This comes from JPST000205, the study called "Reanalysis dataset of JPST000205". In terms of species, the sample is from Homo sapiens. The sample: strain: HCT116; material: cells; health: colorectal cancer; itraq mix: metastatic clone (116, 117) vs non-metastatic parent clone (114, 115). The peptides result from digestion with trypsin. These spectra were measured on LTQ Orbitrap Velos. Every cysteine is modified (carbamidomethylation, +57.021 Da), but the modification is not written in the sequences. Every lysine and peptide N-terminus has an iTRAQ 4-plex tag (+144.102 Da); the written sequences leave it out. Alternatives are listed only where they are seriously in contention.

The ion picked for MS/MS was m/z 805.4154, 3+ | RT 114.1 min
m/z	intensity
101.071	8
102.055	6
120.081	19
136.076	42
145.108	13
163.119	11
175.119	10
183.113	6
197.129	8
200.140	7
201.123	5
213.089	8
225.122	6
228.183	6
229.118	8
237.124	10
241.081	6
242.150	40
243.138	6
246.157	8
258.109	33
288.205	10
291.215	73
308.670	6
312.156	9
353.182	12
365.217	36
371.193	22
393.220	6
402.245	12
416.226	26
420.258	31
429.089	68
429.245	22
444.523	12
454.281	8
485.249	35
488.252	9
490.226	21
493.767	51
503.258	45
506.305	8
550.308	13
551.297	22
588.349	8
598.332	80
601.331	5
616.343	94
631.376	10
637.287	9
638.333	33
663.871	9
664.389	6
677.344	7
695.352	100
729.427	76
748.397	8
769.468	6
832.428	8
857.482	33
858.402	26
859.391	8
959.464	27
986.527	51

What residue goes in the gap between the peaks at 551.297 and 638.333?
The interval measures 87.036 and matches serine (S), residue mass 87.032.

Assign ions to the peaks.
291.22: y1, 420.26: y2, 551.30: y3, 638.33: y4, 695.35: y5, 959.46: y7, 416.23: b3, 503.26: b4, 616.34: b5, 729.43: b6, 857.48: b7, 986.53: b8, 402.25: y2-H2O, 677.34: y5-H2O, 485.25: b4-H2O, 598.33: b5-H2O, 246.16: a1, 588.35: a5, 183.11: internal SI-H2O, 201.12: internal SI, 229.12: internal VE, 242.15: internal LQ, 258.11: internal QE, 353.18: internal LQE-H2O, 371.19: internal LQE, 101.07: immonium Q, 102.06: immonium E, 136.08: immonium Y

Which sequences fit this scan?
EAASILQELQVETYGSMEK
How sure: almost certain

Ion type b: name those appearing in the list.
b3, b4, b5, b6, b7 and b8.

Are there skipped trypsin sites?
None present.